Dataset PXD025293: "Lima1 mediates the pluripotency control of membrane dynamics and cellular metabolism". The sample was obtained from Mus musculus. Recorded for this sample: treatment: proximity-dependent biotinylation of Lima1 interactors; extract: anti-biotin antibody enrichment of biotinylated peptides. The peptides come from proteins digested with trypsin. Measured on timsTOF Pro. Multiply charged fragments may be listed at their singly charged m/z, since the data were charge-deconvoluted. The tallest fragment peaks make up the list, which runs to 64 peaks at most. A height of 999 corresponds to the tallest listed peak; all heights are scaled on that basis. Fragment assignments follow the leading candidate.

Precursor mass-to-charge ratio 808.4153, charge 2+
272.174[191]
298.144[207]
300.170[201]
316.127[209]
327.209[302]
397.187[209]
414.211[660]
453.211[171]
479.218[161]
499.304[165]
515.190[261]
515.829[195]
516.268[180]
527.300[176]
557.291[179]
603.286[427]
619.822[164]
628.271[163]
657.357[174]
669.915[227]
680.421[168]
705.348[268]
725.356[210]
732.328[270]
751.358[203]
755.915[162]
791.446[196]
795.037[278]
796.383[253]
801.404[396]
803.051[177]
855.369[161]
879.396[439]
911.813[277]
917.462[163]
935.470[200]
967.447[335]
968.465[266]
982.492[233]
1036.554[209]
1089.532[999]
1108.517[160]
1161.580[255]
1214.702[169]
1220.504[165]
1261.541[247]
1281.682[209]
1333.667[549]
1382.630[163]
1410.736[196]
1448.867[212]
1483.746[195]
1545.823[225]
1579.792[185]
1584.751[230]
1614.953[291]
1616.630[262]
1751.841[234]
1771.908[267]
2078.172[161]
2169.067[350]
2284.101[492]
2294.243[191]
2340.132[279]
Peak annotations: 603.286 -> y5 | 732.328 -> y6 +E | 879.396 -> y7 +F | 1089.532 -> y9 +PL | 300.170 -> b2 +WL | 414.211 -> b3 +N | 527.300 -> b4 +L | 397.187 -> b3-NH3 | 272.174 -> a2 | 499.304 -> a4
Top candidate: WLNLPLFEAFTQH
Match probability: 0.99
Other contenders: n/a
Modifications: none | Chemical formula: C79H110N18O19 | Theoretical neutral mass: 1614.8195 Da | Error: -2.1 ppm | Share of listed intensity explained: 23% | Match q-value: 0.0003 | From protein: FAST kinase domain-containing protein 4 (Tbrg4, Q91YM4) | Residues: 342-354 | Specificity: one end was not made by the enzyme | Residues whose order the peaks leave open: W1-L2, P5-L6, A9-H13